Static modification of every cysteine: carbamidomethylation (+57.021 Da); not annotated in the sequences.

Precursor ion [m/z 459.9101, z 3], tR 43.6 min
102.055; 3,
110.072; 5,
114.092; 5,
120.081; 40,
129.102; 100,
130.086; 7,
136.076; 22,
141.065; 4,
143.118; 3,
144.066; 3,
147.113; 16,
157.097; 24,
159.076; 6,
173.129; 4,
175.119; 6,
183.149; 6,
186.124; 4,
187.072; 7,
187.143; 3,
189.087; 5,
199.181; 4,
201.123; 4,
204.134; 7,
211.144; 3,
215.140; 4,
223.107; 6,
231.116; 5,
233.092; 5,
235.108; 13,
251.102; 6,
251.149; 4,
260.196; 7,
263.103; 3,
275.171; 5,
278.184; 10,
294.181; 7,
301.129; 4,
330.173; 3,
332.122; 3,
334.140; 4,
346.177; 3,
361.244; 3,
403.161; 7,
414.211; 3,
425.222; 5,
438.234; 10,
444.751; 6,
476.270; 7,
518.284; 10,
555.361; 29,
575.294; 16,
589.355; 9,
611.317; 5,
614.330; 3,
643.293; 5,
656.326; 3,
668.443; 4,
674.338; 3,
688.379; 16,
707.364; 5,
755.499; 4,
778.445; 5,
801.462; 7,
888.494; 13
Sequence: GVADFSIIHYAGK
How sure: very high
Elemental formula: C64H96N16O18; Calculated mass: 1376.7089 Da; Error: -0.3 ppm; Explained intensity: 65%; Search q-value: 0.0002; Taxon: Psylliodes chrysocephalus
Peaks accounted for:
| m/z | ion |
|---|---|
| 147.113 | y1 |
| 204.134 | y2 |
| 275.171 | y3 |
| 438.234 | y4 |
| 575.294 | y5 |
| 688.379 | y6 |
| 801.462 | y7 |
| 888.494 | y8 |
| 444.751 | y8^2 |
| 518.284 | y9^2 |
| 611.317 | y11^2 |
| 157.097 | b2 |
| 130.086 | y1-NH3 |
| 186.124 | y2-H2O |
| 129.102 | a2 |
| 159.076 | int. AD-CO |
| 173.129 | int. SI-CO |
| 187.072 | int. AD |
| 201.123 | int. SI |
| 235.108 | int. FS |
| 251.149 | int. IH |
| 263.103 | int. DF |
| 301.129 | int. HY |
| 334.140 | int. ADF |
| 414.211 | int. IHY |
| 110.072 | imm. H |
| 120.081 | imm. F |
| 136.076 | imm. Y |

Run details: Sample source (organism): Psylliodes chrysocephalus. The digestion used trypsin. Instrument and fragmentation method: Q Exactive, HCD.